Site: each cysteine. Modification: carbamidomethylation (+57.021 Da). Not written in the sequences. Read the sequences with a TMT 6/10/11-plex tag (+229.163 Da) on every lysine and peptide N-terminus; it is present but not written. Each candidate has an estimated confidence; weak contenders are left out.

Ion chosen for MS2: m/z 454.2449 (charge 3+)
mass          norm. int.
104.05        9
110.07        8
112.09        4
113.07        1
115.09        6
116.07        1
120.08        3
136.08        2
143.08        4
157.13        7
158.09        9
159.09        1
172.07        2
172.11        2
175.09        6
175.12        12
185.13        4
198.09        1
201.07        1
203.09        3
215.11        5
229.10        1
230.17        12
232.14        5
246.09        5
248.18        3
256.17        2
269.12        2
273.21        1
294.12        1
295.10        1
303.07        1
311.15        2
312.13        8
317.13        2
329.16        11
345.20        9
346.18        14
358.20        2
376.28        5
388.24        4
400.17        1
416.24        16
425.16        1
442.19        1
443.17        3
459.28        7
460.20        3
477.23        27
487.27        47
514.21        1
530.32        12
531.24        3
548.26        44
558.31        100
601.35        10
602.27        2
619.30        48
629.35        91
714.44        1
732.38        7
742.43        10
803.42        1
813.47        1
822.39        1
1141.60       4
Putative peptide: DAAAALAAMNGR
Reliability: 99%
Modified residues: only the fixed ones; Formula: C53[13C]4H98N17[15N]O18S; Mass error: -0.2 ppm; Cleavages seen: 11 of 11; Source protein: Nucleolysin TIAR (TIAL1, Q01085); Taxon: Homo sapiens
Ion assignments: b4 (558.31), b5 (629.35), y6 (619.30), b3 (487.27), y5 (548.26), y4 (477.23), b2 (416.24), y3 (346.18), tag ion (230.17), y1 (175.12), a4 (530.32), y3-NH3 (329.16), a5 (601.35), b6 (742.43), M immonium (104.05), y1-NH3 (158.09), b1 (345.20), a3 (459.28), internal-AL-CO (157.13), y7 (732.38), internal-AA-CO (115.09), internal-AM-CO (175.09), y2 (232.14), y2-NH3 (215.11), internal-MN (246.09), internal-AL (185.13), a2 (388.24), R-NH3 immonium (112.09), internal-AA (143.08), internal-AM (203.09), y5-NH3 (531.24), y4-NH3 (460.20), internal-NG (172.07), internal-AAL (256.17), y6-NH3 (602.27), internal-AMN (317.13), a6 (714.44), y8 (803.42), b7 (813.47)

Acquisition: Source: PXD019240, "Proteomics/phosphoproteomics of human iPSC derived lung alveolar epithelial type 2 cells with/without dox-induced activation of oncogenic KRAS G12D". Derived from Homo sapiens. Recorded for this sample: strain: iPSC line with NKX2-1 GFP and SFTPC tdTomato reporters; material: iPSC-derived alveolar epithelial type 2 cells; genotype: doxycycline-inducible KRAS G12D in AAVS1; extract: whole proteome; tmt mix: doxycycline vs vehicle. Proteins were digested with trypsin. Acquired on Q Exactive HF-X. Note that fragments of known charge are reported as if singly charged.